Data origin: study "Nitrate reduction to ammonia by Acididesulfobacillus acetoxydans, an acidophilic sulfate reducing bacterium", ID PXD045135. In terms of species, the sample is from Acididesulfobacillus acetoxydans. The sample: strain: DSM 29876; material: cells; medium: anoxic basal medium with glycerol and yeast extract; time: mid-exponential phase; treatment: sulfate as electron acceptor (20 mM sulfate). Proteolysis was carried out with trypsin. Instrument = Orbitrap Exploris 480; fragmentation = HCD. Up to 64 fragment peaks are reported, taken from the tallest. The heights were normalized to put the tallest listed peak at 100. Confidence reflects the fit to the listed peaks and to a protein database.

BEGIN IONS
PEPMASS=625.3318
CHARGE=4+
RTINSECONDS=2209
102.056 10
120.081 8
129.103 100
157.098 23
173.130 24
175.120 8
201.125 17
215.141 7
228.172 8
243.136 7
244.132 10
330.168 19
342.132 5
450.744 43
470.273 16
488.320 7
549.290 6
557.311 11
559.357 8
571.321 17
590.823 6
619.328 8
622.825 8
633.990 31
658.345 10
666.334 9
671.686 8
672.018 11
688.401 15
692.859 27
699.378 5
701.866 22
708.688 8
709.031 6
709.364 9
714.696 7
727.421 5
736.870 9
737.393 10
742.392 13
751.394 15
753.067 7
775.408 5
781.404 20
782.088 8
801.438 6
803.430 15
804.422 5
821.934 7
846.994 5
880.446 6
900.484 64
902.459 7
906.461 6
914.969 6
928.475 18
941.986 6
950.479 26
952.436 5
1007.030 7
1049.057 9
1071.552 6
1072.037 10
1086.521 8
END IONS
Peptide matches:
- GVSLELPTDVVVAPGLGEGVTPTPR with a potassium ion in place of a proton (+37.956 Da); the site is not settled | possible, 40%
Measured neutral mass: 2497.298 Da
Peak assignments: 175.120 -> y1, 470.273 -> y4, 571.321 -> y5, 727.421 -> y7, 590.823 -> y12(2+), 950.479 -> y19(2+), 1007.030 -> y20(2+), 1071.552 -> y21(2+), 157.098 -> b2, 244.132 -> b3, 129.103 -> a2, 330.168 -> int(SLE), 102.056 -> imm. E